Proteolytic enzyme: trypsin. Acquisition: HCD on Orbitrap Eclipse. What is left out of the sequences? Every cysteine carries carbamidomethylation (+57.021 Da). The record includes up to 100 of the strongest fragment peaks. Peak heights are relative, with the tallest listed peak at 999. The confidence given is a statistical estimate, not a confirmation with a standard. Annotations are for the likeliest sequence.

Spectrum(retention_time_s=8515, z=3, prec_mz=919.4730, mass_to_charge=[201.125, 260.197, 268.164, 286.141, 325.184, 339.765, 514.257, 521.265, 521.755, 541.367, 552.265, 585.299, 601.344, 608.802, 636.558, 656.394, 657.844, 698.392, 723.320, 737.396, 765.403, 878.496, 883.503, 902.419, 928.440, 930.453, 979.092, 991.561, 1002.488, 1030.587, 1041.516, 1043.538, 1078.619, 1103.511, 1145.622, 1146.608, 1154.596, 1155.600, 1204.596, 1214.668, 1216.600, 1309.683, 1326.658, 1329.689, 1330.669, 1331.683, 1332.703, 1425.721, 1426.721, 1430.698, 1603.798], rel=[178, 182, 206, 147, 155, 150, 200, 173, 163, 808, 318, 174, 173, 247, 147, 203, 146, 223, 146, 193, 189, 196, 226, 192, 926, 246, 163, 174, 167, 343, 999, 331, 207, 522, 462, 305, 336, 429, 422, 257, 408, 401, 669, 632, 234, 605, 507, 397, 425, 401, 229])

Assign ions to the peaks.
260.197 -> y2 +LK, 541.367 -> y5 +PIA, 656.394 -> y6 +D, 1030.587 -> y9 +FNL, 1145.622 -> y10 +D, 1331.683 -> y11 +W, 514.257 -> b4, 585.299 -> b5 +A, 698.392 -> b6 +L, 928.440 -> b8 +DD, 1041.516 -> b9 +L, 521.265 -> b9^2, 1154.596 -> b10 +I, 1326.658 -> b12 +GD, 1425.721 -> b13 +V, 657.844 -> y11-NH3^2, 1204.596 -> b21-H2O^2, 286.141 -> internal IGD, 1155.600 -> b10 iso1, 1426.721 -> b13 iso1

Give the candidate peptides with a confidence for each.
RIEDALDDLIGDVWDFNLDPIALK, probability 0.99

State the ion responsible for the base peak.
The ion at m/z 1041.516 is b9, corresponding to the first 9 residues (RIEDALDDL), charge 1+.

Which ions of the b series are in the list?
b4, b5, b6, b8, b9, b10, b12 and b13.